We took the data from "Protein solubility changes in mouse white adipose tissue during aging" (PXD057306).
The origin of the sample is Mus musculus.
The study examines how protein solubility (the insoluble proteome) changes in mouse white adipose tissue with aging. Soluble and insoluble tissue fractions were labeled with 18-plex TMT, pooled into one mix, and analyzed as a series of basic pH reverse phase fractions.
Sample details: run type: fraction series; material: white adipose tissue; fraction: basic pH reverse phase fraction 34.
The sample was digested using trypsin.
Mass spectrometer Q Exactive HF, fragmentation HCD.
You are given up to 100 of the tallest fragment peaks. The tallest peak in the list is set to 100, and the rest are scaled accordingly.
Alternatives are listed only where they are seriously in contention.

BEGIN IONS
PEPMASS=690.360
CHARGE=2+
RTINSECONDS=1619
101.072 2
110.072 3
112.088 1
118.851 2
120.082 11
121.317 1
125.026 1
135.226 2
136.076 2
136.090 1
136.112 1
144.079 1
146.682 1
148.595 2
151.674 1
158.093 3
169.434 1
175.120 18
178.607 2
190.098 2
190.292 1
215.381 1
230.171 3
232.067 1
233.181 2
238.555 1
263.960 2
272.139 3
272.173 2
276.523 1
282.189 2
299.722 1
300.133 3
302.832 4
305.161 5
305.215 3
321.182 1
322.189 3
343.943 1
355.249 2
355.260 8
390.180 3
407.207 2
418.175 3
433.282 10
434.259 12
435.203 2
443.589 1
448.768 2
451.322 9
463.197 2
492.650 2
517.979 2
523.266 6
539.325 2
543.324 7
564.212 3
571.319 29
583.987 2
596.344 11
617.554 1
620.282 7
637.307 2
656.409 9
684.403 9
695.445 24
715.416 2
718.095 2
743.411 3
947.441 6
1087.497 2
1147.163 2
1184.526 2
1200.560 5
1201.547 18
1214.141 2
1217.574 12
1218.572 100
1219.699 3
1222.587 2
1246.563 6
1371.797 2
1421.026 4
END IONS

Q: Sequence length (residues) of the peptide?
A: Residues: 8.

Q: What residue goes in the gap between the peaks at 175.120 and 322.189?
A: The step is 147.069; phenylalanine (F) has residue mass 147.068 and matches it.

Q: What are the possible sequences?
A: (tmtpro)-QYFNSNFR - 0.98

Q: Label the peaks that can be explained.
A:
ion	m/z
immonium Q	101.072
immonium R-NH3	112.088
immonium F	120.082
immonium Y	136.076
y1-NH3	158.093
y1	175.120
y2-NH3	305.161
tag ion	305.215
y2	322.189
y4	523.266
b2	596.344
y5-NH3	620.282
y5	637.307
a3	715.416
b3	743.411
y7	947.441

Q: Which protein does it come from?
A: Amine oxidase (Aoc1l3, Q6WIZ7), residues 533 to 540.

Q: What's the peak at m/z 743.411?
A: It is b3 at m/z 743.411: the first 3 residues (QYF), charge 1+.